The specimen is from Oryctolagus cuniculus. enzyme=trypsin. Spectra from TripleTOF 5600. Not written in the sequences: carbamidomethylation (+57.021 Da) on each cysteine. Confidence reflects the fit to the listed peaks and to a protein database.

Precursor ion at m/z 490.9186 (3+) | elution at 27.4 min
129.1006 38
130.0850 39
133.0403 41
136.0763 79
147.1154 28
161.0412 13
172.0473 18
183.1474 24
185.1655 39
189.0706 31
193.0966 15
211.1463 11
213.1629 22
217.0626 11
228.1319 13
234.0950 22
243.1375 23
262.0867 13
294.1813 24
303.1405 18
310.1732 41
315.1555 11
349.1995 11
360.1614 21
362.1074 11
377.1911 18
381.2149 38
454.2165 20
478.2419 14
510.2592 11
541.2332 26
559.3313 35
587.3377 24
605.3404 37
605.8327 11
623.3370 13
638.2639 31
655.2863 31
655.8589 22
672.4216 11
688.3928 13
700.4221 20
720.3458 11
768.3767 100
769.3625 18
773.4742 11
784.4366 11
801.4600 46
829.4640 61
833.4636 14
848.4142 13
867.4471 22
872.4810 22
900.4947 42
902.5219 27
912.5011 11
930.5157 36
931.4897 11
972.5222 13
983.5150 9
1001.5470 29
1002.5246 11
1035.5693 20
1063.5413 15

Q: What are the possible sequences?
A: CTGYRPIIEAYK
Confidence: firm

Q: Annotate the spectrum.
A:
- Imm-Y, 136.08
- y2, 310.17
- y1-NH3, 130.09
- y3, 381.21
- y10++, 605.34
- b5, 638.26
- y1, 147.12
- y11++, 655.86
- a2, 234.10
- int(TGYR), 478.24
- y7, 833.46
- b2, 262.09
- y5, 623.34
- b7, 848.41
- y4, 510.26

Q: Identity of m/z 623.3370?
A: The ion observed at m/z 623.3370 is y5. It represents the last 5 residues (IEAYK), charge 1+.